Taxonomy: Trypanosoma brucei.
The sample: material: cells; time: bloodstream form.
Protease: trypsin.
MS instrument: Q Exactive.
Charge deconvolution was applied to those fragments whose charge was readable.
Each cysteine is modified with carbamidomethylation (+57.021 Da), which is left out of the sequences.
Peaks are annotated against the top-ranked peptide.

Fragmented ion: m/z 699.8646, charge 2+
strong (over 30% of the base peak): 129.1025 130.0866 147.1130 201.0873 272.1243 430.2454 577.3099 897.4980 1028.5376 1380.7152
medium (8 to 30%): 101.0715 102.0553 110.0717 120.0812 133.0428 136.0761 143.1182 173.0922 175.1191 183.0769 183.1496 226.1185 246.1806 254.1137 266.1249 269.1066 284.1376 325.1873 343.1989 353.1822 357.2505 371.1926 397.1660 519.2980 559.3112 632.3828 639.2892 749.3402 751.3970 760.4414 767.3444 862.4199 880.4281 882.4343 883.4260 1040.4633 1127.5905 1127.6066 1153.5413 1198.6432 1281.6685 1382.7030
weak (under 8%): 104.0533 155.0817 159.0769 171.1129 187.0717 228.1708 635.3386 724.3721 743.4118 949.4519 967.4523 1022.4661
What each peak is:
101.07: immonium Q
102.06: a1
104.05: immonium M
110.07: immonium H
129.10: y1-H2O
130.09: y1-NH3
133.04: immonium C(cam)
143.12: int(AV-CO)
147.11: y1
171.11: int(AV)
173.09: a2
183.08: b2-H2O
201.09: b2
228.17: y2-H2O
246.18: y2
254.11: b3-H2O
266.12: int(HQ)
269.11: int(MH)
272.12: b3
343.20: a4
353.18: b4-H2O
371.19: b4
397.17: int(MHQ)
519.30: y4
632.38: y5
635.34: y11++
639.29: b6
743.41: y6-NH3
749.34: b7-H2O
760.44: y6
767.34: b7
862.42: b8-H2O
880.43: b8
897.50: y7
1022.47: b9-H2O
1028.54: y8
1040.46: b9
1127.61: y9
1153.54: b10
1198.64: y10
Rank 1: EAAVMHQLCLVK
Probability correct: 99%
Formula: C60H103N17O17S2 | Calculated monoisotopic mass: 1397.7159 Da | Mass error: -0.9 ppm | Share of listed intensity explained: 70% | Cleavages seen: 11 of 11 | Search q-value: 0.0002 | Order not fixed by the main ion series: none